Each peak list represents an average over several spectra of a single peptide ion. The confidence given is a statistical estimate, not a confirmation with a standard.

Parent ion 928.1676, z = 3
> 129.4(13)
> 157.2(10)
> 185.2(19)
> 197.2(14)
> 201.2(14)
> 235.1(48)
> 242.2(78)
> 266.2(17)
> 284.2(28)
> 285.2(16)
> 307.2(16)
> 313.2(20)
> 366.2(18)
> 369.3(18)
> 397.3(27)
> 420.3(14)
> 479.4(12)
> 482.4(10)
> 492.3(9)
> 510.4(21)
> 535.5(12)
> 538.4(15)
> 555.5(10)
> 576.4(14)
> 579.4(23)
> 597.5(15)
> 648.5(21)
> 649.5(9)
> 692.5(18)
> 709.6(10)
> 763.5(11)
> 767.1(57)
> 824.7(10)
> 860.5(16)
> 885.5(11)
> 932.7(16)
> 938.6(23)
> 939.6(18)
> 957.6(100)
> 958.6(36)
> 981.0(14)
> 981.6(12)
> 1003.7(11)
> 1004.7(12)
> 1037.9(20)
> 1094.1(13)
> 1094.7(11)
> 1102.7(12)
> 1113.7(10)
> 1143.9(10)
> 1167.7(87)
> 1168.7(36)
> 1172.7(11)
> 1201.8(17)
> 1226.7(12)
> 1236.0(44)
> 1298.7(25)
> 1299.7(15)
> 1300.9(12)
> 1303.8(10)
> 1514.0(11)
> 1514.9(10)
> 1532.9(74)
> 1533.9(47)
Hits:
1. GAIAPSVILSILDPHMPLPPDIDLC(+57.02)K 99%
Mods: carbamidomethylation on C25
Chemical formula: C126H208N30O36S2
Matched intensity: 60%
Stretches of unproven order: G1-I3, P5-S6, S10-L12, P14-H15, P17-L18, C25-K26
Annotation: y8 (957.6), y10 (1167.7), b3 (242.2), y13 (1532.9), y13++ (767.1), y13 isotope (1533.9), y22++ (1236.0), y8 isotope (958.6), y10 isotope (1168.7), y11 (1298.7), y5 (648.5), y18++ (1037.9), b4 (313.2), y18+++ or b8-NH3 (692.5), y7 (860.5), y2 (307.2), y11 isotope (1299.7), y3 (420.3), y17++ (981.0), y19++ (1094.1), y8++ or b6-H2O (479.4), y22-H2O++ (1226.7), b11-H2O (1004.7), y4 (535.5), y6 (763.5), y20++ (1143.9), b4++ (157.2), y14++ (824.7), y5 isotope (649.5)

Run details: The sample was sourced from Zea mays. Method used for fragmentation: HCD. Fragment tolerance: 0.5 m/z.